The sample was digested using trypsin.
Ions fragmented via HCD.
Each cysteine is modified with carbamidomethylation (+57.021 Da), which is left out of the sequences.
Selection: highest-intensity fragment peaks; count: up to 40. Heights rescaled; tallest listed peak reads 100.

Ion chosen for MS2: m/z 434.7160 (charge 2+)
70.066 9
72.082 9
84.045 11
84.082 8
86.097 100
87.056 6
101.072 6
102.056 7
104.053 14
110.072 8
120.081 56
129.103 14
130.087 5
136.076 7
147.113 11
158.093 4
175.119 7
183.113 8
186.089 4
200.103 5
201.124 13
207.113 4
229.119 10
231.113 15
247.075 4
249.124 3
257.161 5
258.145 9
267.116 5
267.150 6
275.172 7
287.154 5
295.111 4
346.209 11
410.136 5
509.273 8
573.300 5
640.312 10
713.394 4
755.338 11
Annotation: y1+ +K (147.113), y2+ +Q (275.172), y3+ +A (346.209), y4+ +Y (509.273), y5+ +M (640.312), y6+ +D (755.338), b2+ +LD (229.119), y1-H2O+ (129.103), y1-NH3+ (130.087), y2-H2O+ (257.161), y2-NH3+ (258.145), a2+ (201.124), internal-AQ (200.103), internal-DM (247.075), internal-MY-CO (267.116), internal-MY (295.111), internal-DMY (410.136), Q-NH3 immonium (84.045), K-NH3 immonium (84.082), L/I immonium (86.097), Q immonium (101.072), M immonium (104.053), Y immonium (136.076)
What it could be:
- LDMYAQK | 99%
Molecular formula: C38H61N9O12S
Error: +1.6 ppm
Matched intensity: 63%
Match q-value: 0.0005
Order not fixed by the main ion series: none